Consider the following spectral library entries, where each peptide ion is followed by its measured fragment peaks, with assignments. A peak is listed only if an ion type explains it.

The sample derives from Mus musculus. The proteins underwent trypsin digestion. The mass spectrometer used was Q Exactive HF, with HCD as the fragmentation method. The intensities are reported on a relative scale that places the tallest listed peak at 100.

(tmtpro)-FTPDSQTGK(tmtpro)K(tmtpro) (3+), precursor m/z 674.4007
(120.081, 12) <F immonium>;
(305.214, 70) <cleaved tag>;
(424.288, 37) <a1>;
(451.320, 86) <y1>;
(452.283, 100) <b1>;
(521.351, 8) <y4²⁺>;
(525.336, 13) <a2>;
(535.323, 7) <b2-H2O>;
(553.331, 75) <b2>;
(628.895, 33) <y6²⁺>;
(734.935, 28) <y8²⁺>;
(765.411, 52) <b4>;
(785.459, 9) <y9²⁺>;
(940.645, 12) <y3>;
(980.500, 10) <b6>;
(1256.790, 7) <y6>;
(1468.874, 9) <y8>
Certainty: almost certain

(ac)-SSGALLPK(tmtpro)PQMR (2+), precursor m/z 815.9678
(158.092, 4) <y1-NH3>;
(175.119, 17) <y1>;
(199.071, 7) <b2-H2O>;
(216.098, 9) <internal SGA>;
(226.119, 10) <internal PQ>;
(256.093, 67) <b3-H2O>;
(274.103, 75) <b3>;
(305.214, 16) <cleaved tag>;
(306.159, 3) <y2>;
(327.130, 13) <b4-H2O>;
(345.140, 100) <b4>;
(357.159, 4) <internal PQM>;
(458.224, 13) <b5>;
(502.367, 5) <internal PK(tmtpro)-CO>;
(514.244, 11) <y4-NH3>;
(530.362, 23) <internal PK(tmtpro)>;
(530.816, 13) <y6²⁺>;
(531.271, 27) <y4>;
(587.358, 4) <y7²⁺>;
(643.446, 4) <internal LPK(tmtpro)>;
(755.473, 4) <internal PK(tmtpro)PQ>;
(886.515, 4) <internal PK(tmtpro)PQM>;
(963.572, 4) <y5>;
(1043.599, 11) <y6-NH3>;
(1060.626, 88) <y6>;
(1173.710, 18) <y7>;
(1286.789, 8) <y8>
Certainty: almost certain

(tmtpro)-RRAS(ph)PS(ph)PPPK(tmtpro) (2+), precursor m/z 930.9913
(305.214, 35) <cleaved tag>;
(451.320, 40) <y1>;
(461.317, 12) <b1>;
(548.373, 67) <y2>;
(617.417, 11) <b2>;
(627.414, 7) <y3-H2O>;
(645.426, 78) <y3>;
(688.455, 8) <b3>;
(724.467, 19) <y4-H2O>;
(742.478, 100) <y4>;
(757.475, 65) <b4-H3PO4>;
(882.002, 7) <precursor-H3PO4²⁺>;
(908.554, 7) <y6-H3PO4>;
(1021.526, 52) <b6-H3PO4>
Certainty: almost certain

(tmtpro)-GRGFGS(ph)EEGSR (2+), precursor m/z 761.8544
(157.109, 2) <y1-H2O>;
(158.093, 5) <y1-NH3>;
(175.119, 14) <y1>;
(301.162, 2) <y3-H2O>;
(305.215, 2) <cleaved tag>;
(319.172, 21) <y3>;
(362.236, 2) <b1>;
(430.205, 6) <y4-H2O>;
(448.215, 14) <y4>;
(489.262, 3) <b7-H3PO4²⁺>;
(518.337, 6) <b2>;
(559.248, 4) <y5-H2O>;
(577.258, 4) <y5>;
(646.279, 3) <y6-H3PO4>;
(705.401, 2) <b4-NH3>;
(712.864, 100) <precursor-H3PO4²⁺>;
(779.450, 2) <b5>;
(848.471, 5) <b6-H3PO4>;
(907.391, 8) <y9-H3PO4>;
(977.513, 7) <b7-H3PO4>;
(1106.557, 4) <b8-H3PO4>
Certainty: almost certain